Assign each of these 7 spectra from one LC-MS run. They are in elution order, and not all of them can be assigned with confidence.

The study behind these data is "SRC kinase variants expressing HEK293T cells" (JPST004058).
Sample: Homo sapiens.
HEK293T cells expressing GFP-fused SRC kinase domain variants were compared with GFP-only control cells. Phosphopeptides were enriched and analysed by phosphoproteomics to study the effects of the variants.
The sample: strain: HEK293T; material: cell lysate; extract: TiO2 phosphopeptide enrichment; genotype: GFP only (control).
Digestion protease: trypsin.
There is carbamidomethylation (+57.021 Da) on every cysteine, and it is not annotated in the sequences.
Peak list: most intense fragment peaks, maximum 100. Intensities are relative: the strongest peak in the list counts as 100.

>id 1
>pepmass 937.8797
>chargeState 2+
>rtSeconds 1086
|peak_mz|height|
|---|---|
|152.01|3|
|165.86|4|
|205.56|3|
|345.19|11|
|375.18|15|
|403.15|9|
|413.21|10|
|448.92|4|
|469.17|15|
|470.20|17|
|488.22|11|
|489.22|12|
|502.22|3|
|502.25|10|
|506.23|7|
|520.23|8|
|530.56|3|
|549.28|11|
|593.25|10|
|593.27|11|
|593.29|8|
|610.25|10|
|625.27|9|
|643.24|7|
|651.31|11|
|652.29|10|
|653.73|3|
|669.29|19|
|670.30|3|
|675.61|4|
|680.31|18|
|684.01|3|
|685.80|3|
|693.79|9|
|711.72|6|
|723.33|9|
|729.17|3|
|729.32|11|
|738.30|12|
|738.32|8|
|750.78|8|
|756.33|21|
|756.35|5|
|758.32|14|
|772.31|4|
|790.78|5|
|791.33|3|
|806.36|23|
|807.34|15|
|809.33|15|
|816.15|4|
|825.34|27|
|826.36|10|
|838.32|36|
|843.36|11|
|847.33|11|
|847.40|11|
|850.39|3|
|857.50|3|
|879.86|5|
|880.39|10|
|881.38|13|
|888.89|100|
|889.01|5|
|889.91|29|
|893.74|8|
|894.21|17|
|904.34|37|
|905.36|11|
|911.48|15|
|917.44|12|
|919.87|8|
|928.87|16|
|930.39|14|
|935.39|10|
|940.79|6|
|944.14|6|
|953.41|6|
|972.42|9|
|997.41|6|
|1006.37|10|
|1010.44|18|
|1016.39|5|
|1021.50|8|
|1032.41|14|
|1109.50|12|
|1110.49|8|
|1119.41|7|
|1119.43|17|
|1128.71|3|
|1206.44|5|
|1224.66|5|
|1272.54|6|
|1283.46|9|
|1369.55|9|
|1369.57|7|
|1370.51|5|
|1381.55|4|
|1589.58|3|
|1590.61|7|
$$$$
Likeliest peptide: LSSSMYSSQGS(ph)SGSSQSK (tentative, 60%) / LSSSMYSSQGSS(ph)GSSQSK (doubtful, 15%) / LSSSMYSSQGSSGSSQS(ph)K (doubtful, 15%)
Too few site-determining ions to place the modification firmly.
Protein: Mediator of RNA polymerase II transcription subunit 1 (MED1, Q15648)
Fragment annotation, taking the likeliest candidate:
375.18,b4
488.22,b5-H2O
506.23,b5
593.29,y6
669.29,b6
680.31,y7
738.32,b7-H2O
750.78,y14(2+)
756.33,b7
806.36,y9-H3PO4
825.34,b8-H2O
843.36,b8
847.33,y8
888.89,p-H3PO4(2+)
904.34,y9
928.87,p-H2O(2+)
953.41,b9-H2O
1010.44,b10-H2O
1032.41,y10
1119.43,y11
1369.55,y13

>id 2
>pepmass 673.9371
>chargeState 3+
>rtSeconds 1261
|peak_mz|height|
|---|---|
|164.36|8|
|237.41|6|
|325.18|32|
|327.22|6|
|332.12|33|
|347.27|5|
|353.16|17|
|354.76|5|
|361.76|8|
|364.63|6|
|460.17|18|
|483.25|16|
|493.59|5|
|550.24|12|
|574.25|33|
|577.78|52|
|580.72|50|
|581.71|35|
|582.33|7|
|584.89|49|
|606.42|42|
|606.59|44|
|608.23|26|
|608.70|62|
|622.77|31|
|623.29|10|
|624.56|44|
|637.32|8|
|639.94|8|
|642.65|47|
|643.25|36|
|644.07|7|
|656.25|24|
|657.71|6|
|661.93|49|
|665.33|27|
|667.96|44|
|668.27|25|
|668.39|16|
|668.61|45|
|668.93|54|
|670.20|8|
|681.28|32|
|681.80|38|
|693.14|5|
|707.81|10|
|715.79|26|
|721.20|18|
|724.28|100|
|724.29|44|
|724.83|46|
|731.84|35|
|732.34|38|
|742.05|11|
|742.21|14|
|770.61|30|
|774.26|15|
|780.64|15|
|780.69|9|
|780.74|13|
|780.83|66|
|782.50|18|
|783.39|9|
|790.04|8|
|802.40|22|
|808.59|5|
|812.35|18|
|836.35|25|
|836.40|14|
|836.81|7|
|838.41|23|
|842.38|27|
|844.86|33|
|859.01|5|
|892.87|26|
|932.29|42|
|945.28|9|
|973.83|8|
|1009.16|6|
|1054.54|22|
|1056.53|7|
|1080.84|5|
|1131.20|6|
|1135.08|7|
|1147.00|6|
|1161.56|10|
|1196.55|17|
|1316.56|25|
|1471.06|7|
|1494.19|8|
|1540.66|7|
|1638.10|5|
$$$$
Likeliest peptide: SDEQLSSLDRDS(ph)GQCSR (tentative, 45%) / SDEQLSSLDRDSGQCS(ph)R (tentative, 40%)
Too few site-determining ions to place the modification firmly.
Protein: Rap guanine nucleotide exchange factor 1 (RAPGEF1, Q13905)
Fragment annotation, taking the likeliest candidate:
460.17,b4
550.24,y4
580.72,y9(2+)
606.59,y15(3+)
643.25,b6-NH3
668.27,p-NH3(3+)
668.61,p-NH3(3+) iso1
724.28,y12(2+)
731.84,y13-H3PO4(2+)
732.34,y13-H3PO4(2+) iso1
774.26,y6
780.83,y13(2+)
836.35,y14-NH3(2+)
842.38,b8-H2O
844.86,y14(2+)

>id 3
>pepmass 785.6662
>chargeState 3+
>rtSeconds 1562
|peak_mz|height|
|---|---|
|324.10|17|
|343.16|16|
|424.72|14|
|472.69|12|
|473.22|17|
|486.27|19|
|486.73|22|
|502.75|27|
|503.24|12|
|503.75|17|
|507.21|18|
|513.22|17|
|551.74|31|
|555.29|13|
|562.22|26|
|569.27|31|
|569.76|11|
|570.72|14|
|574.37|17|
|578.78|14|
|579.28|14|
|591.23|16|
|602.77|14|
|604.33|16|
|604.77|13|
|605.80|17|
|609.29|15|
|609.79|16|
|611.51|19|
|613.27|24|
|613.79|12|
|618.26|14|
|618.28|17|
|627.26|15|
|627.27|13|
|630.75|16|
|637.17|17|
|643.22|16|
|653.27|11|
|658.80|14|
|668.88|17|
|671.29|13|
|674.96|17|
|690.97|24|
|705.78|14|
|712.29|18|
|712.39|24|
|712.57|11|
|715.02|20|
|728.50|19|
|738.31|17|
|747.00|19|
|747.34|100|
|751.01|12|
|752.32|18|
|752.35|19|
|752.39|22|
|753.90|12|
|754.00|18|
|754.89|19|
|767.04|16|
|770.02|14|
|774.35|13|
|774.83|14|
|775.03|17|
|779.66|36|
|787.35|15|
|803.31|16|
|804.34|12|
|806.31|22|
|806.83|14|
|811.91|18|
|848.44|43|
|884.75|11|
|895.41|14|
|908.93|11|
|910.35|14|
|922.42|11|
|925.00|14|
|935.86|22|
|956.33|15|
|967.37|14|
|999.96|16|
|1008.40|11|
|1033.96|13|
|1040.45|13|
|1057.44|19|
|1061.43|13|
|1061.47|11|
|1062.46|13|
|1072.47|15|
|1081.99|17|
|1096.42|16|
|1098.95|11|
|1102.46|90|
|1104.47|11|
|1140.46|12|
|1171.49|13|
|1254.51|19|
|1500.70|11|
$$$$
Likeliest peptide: TAANKS(ph)PCETISS(ph)PSSTLESK (leaning, 80%) / TAANKS(ph)PCETIS(ph)SPSSTLESK (doubtful, 5%) / other (doubtful, 15%)
Too few site-determining ions to place the modification firmly.
Protein: Protein TANC1 (TANC1, Q9C0D5)
Fragment annotation, taking the likeliest candidate:
424.72,y8(2+)
486.27,b5
502.75,y10-H3PO4(2+)
551.74,y10(2+)
555.29,b6-H3PO4
570.72,b10(2+)
618.26,b11-H2O(2+)
627.26,b11(2+)
653.27,b6
658.80,y12(2+)
779.66,p-H2O(3+)
848.44,y8
910.35,b8
1061.43,b19(2+)
1096.42,b20-NH3(2+)
1102.46,y10
1140.46,b10

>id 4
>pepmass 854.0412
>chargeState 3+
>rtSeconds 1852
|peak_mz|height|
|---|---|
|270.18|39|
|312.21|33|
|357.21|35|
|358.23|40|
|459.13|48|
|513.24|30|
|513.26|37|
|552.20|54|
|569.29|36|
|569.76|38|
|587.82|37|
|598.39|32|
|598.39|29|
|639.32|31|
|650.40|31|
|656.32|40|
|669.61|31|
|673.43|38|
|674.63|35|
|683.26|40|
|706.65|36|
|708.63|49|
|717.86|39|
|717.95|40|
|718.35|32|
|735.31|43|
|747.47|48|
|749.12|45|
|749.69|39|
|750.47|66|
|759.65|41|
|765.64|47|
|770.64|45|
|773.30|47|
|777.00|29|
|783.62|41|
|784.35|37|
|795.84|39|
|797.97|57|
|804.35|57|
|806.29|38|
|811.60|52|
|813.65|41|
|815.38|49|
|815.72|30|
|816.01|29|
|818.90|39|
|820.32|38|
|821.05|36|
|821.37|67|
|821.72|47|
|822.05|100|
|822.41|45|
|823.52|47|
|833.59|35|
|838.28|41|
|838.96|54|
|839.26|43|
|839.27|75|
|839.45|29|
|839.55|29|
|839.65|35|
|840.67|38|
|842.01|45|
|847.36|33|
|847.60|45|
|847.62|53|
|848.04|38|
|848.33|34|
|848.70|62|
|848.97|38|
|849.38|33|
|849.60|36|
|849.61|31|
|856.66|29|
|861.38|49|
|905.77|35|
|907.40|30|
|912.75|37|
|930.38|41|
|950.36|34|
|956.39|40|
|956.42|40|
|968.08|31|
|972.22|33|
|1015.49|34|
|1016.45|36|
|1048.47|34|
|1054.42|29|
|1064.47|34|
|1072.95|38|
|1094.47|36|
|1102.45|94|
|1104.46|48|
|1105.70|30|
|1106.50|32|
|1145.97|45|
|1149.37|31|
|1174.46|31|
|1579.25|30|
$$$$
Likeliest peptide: VGLSPDSPAGDRNSVGS(ph)EGS(ph)VGSIR (doubtful, 15%) / VGLSPDSPAGDRNS(ph)VGS(ph)EGSVGSIR (doubtful, 10%) / VGLSPDSPAGDRNS(ph)VGSEGS(ph)VGSIR (doubtful, 10%) / VGLSPDS(ph)PAGDRNSVGS(ph)EGSVGSIR (doubtful, 5%) / other (tentative, 60%)
Too few site-determining ions to place the modification firmly.
Fragment annotation, taking the likeliest candidate:
270.18,b3
357.21,b4
569.29,b6
656.32,b7
717.86,b15-H2O(2+)
718.35,b15-NH3(2+)
821.37,p-H3PO4(3+)
848.04,p-H2O(3+)
1102.45,y21(2+)
1145.97,y22(2+)

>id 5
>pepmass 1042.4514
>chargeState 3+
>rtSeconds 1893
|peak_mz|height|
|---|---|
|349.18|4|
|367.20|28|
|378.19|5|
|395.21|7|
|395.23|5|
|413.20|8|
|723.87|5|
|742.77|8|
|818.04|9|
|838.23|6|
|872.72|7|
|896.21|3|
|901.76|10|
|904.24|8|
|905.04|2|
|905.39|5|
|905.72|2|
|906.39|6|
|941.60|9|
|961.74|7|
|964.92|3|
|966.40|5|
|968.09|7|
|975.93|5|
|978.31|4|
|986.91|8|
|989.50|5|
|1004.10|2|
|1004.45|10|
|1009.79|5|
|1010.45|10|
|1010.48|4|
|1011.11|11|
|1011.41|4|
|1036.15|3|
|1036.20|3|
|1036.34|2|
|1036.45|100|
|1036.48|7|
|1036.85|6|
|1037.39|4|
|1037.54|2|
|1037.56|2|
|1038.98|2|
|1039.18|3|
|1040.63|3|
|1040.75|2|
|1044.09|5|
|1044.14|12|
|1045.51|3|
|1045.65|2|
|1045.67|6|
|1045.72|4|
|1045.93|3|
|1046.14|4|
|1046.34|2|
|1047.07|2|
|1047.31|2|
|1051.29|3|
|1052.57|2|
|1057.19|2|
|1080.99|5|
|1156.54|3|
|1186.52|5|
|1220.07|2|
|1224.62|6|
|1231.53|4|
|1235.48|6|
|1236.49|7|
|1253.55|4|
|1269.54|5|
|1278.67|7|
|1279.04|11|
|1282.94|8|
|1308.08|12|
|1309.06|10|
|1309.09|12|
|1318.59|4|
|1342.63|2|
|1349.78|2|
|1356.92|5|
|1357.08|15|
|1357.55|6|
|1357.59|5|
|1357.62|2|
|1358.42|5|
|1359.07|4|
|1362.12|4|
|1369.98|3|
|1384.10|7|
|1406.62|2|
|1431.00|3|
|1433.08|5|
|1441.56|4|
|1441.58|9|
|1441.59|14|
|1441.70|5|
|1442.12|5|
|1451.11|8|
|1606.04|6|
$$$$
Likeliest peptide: EPSVPASCAVSATYERS(ph)PS(ph)PAHLPDDPK (tentative, 60%) / EPSVPAS(ph)CAVSATYERSPS(ph)PAHLPDDPK (doubtful, 10%) / EPSVPASCAVSATY(ph)ERSPS(ph)PAHLPDDPK (doubtful, 5%) / EPSVPASCAVS(ph)ATYERSPS(ph)PAHLPDDPK (doubtful, 5%) / other (doubtful, 20%)
Too few site-determining ions to place the modification firmly.
Fragment annotation, taking the likeliest candidate:
413.20,b4
989.50,y9
1009.79,p-H3PO4(3+)
1036.45,p-H2O(3+)
1156.54,b12
1253.55,y11
1269.54,b23-NH3(2+)
1308.08,y24-H3PO4(2+)
1357.08,y24(2+)
1357.62,y25-H3PO4(2+)
1384.10,b25(2+)
1406.62,y25(2+)
1433.08,b26-NH3(2+)
1441.59,b26(2+)

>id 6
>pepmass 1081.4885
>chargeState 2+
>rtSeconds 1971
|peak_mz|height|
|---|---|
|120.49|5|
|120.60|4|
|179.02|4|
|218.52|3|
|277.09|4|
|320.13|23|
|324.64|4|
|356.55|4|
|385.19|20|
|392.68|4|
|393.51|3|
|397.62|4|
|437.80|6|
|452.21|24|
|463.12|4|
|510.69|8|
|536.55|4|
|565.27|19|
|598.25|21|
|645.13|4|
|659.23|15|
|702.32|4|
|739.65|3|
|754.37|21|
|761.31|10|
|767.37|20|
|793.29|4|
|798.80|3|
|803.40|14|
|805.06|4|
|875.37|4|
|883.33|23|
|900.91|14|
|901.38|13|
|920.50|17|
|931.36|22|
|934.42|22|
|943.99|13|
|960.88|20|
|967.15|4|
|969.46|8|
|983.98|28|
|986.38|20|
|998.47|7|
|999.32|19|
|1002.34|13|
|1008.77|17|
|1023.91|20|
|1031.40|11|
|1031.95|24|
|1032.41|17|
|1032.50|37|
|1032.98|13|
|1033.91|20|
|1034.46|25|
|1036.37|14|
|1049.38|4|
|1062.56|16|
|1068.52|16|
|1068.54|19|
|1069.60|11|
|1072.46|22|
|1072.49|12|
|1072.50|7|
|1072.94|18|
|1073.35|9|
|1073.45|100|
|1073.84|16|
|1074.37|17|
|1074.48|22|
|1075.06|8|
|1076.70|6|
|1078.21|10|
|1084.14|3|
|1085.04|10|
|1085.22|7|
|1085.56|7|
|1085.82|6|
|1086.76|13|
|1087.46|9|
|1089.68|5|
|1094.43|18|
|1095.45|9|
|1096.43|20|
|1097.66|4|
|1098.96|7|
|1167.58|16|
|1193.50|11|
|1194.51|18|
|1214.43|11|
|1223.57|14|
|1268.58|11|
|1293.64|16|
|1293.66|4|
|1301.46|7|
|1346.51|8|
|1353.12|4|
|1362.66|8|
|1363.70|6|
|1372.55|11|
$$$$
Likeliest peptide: VPLSNENSQVPQS(ph)PEDWR (fairly confident, 90%)
Molecular formula: C89H137N26O35P | Bond coverage: 6 of 17 | Protein: Abnormal spindle-like microcephaly-associated protein (ASPM, Q8IZT6)
Fragment annotation:
702.32,y5
754.37,b7
934.42,y16-H3PO4(2+)
969.46,b9
1031.95,y17(2+)
1032.50,p-H3PO4(2+)
1068.52,b10
1072.46,p-H2O(2+)
1094.43,y8
1193.50,y9
1223.57,y10-H3PO4
1293.64,b12
1362.66,b13-H3PO4

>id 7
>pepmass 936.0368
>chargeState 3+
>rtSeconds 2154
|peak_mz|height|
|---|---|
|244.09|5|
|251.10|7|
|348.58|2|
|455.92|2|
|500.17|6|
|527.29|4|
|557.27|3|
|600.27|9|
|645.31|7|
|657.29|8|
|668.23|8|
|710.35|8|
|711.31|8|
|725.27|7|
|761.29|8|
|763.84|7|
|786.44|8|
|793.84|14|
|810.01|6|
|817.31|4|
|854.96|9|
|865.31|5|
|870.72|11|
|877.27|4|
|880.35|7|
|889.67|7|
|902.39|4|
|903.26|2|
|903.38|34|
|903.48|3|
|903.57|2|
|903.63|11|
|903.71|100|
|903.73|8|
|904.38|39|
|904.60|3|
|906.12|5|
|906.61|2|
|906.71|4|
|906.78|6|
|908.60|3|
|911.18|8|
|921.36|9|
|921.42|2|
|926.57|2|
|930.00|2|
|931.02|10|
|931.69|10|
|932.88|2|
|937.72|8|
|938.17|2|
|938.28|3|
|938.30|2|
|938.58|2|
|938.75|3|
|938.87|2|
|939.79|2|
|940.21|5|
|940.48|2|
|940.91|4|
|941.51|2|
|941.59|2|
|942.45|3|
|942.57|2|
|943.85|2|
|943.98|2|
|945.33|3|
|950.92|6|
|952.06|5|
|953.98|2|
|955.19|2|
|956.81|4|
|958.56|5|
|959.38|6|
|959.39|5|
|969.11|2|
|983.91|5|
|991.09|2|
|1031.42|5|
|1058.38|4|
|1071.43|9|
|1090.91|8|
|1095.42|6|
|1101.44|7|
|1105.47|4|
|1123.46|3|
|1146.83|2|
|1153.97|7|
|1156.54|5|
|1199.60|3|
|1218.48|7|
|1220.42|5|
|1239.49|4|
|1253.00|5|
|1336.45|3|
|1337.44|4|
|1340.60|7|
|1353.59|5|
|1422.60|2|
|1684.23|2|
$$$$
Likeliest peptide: GRAEGEWEDQEALDYFS(ph)DKES(ph)GK (fairly confident, 85%) / GRAEGEWEDQEALDY(ph)FSDKES(ph)GK (doubtful, 5%)
Too few site-determining ions to place the modification firmly.
Molecular formula: C113H166N30O50P2 | Bond coverage: 5 of 22 | Protein: Bcl-2-associated transcription factor 1 (BCLAF1, Q9NYF8)
Fragment annotation, taking the likeliest candidate:
500.17,y4
600.27,b6
645.31,y6-H3PO4
668.23,y10(2+)
711.31,y12-H3PO4(2+)
725.27,y6-H2O
793.84,b14(2+)
903.38,p-H3PO4(3+)
959.39,y8-H3PO4
1095.42,y17-NH3(2+)
1153.97,b19(2+)
1218.48,b20(2+)
1220.42,y9
1253.00,b21-H3PO4(2+)